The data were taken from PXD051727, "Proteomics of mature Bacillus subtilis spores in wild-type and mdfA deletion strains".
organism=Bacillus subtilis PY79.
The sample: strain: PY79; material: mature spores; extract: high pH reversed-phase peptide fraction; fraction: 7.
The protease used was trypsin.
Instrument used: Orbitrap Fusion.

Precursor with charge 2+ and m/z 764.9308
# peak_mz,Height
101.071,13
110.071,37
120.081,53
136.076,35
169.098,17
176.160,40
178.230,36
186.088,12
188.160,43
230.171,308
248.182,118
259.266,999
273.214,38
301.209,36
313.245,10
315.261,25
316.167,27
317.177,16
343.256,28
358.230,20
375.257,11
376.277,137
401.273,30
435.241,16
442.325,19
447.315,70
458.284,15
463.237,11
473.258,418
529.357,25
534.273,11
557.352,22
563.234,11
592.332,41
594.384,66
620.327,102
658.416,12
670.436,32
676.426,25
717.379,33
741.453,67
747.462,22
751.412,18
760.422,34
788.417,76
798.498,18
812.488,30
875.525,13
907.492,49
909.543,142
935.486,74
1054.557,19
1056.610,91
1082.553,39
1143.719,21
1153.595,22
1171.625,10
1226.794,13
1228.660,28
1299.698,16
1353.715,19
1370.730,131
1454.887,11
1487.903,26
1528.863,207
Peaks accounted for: 376.277 [y1]; 447.315 [y2]; 594.384 [y3]; 741.453 [y4]; 812.488 [y5]; 909.543 [y6]; 1056.610 [y7]; 1228.660 [y9]; 301.209 [b1]; 358.230 [b2]; 473.258 [b3]; 620.327 [b4]; 717.379 [b5]; 788.417 [b6]; 935.486 [b7]; 1082.553 [b8]; 1153.595 [b9]; 273.214 [a1]; 592.332 [a4]; 760.422 [a6]; 907.492 [a7]; 1054.557 [a8]; 1528.863 [p]; 316.167 [internal-FPA]; 463.237 [internal-FPAF]; 534.273 [internal-PAFFA]; 120.081 [immonium F]; 230.171 [tag ion]
Plausible peptides:
  (tmt)-AGDFPAFFAK(tmt) | very strong
PTMs: a TMT 6/10/11-plex tag on the N-terminus and a TMT 6/10/11-plex tag on K10; Elemental formula: C69[13C]8H111N13[15N]2O17; Monoisotopic mass: 1527.8491 Da; Error: -1.4 ppm; Matched intensity: 53%; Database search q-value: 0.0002; Protein: Putative arginine/ornithine antiporter (yvsH, O32204); Position in protein: 332-341; Taxon: Bacillus subtilis; Residues the ladder does not order: none